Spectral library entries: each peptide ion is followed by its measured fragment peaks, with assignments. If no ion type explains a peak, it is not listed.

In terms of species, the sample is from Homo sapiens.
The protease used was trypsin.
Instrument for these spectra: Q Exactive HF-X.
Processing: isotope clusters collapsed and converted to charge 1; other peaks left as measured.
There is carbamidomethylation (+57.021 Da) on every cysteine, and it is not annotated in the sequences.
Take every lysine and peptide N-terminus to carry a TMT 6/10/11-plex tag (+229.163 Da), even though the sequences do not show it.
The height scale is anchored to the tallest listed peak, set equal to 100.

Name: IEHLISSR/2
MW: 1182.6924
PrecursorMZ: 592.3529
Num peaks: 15
102.055 7 Imm-E
110.072 33 Imm-H
112.087 6 Imm-R-NH3
158.093 7 y1-NH3
175.119 30 y1
230.171 100 cleaved tag
315.260 8 a1
343.256 11 b1
380.194 5 EHL internal
472.297 11 b2
609.357 29 b3
712.413 7 y6
722.442 13 b4
841.455 5 y7
1183.702 48 p
Confidence: 0.98

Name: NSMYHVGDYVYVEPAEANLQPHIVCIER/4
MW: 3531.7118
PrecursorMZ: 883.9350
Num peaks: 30
101.071 10 Imm-Q
110.072 97 Imm-H
136.076 54 Imm-Y
169.098 16 PA internal
175.120 24 y1
201.088 10 AE internal
230.171 48 cleaved tag
235.120 25 PH internal
235.145 16 YV-CO internal
263.140 11 YV internal
272.125 12 VGD internal
298.141 23 EPA internal
369.178 12 PAEA internal
562.287 25 b3
676.346 17 y5
725.351 56 b4
789.431 10 y6
834.416 17 a5
862.410 76 b5
926.490 10 y7
961.479 20 b6
1018.499 10 b7
1023.544 65 y8
1133.528 100 b8
1268.598 35 a9
1296.592 48 b9
1367.665 15 a10
1395.659 38 b10
1558.725 22 b11
1786.835 10 b13
Confidence: 0.99

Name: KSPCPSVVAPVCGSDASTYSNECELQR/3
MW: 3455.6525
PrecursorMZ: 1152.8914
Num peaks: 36
133.043 3 Imm-C(cam)
169.097 3 AP internal
169.134 9 PV-CO internal
175.119 7 y1
197.129 5 PV internal
230.171 6 cleaved tag
357.160 5 PVC internal
416.262 5 y3
420.119 5 CGSD internal
587.429 12 b1
616.241 3 PVCGSD internal
646.467 4 a2
674.461 14 b2
705.336 6 y5
903.550 14 a4
931.545 27 b4
948.422 4 y7
1028.598 3 b5
1035.455 11 y8
1087.636 23 a6
1097.620 19 b6-H2O
1115.630 95 b6
1186.704 59 a7
1196.688 20 b7-H2O
1198.518 8 y9
1214.699 100 b7
1285.772 10 a8
1299.565 6 y10
1313.767 85 b8
1356.808 5 a9
1384.804 56 b9
1386.598 9 y11
1457.634 12 y12
1572.663 3 y13
1716.716 6 y15
1876.749 5 y16
Confidence: 0.99

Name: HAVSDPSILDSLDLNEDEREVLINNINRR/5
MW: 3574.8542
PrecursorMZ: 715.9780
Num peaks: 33
110.072 9 Imm-H
157.098 10 PS-CO internal
167.082 18 PS-H2O internal
173.129 19 SI-CO internal
175.120 33 y1
185.093 16 PS internal
201.124 16 SI internal
229.119 13 LD internal
230.171 34 cleaved tag
269.174 8 b3++
298.141 9 LDS-H2O internal
316.152 14 LDS internal
367.230 23 b1
438.268 30 b2
509.342 18 a3
537.337 21 b3
624.369 14 b4
721.386 15 b5-H2O
739.396 100 b5
905.471 51 b7-H2O
923.482 20 b7
1508.839 10 y12-NH3
1525.860 23 y12
1866.950 13 y15-NH3
1980.033 14 y16-NH3
1997.060 42 y16
2095.060 11 y17-NH3
2112.087 17 y17
2225.170 11 y18
2312.203 45 y19
2409.215 9 y20-H2O
2427.232 54 y20
2540.316 37 y21
Confidence: 0.99

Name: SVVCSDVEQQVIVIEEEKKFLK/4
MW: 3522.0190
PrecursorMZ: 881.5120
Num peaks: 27
101.071 25 Imm-Q
102.055 11 Imm-E
120.081 20 Imm-F
133.043 14 Imm-C(cam)
230.171 92 cleaved tag
240.099 26 EQ-H2O internal
257.126 15 QQ internal
258.109 12 EQ internal
317.203 10 b1
363.098 11 CSD internal
376.277 34 y1
416.272 23 b2
515.341 53 b3
675.372 29 b4
762.403 8 b5
877.431 100 b6
976.500 54 b7
1105.542 37 b8
1233.599 14 b9
1350.947 13 y5
1361.660 14 b10
1479.992 9 y6
1609.033 18 y7
1738.078 25 y8
1851.162 46 y9
1950.231 60 y10
2063.315 66 y11
Confidence: 0.99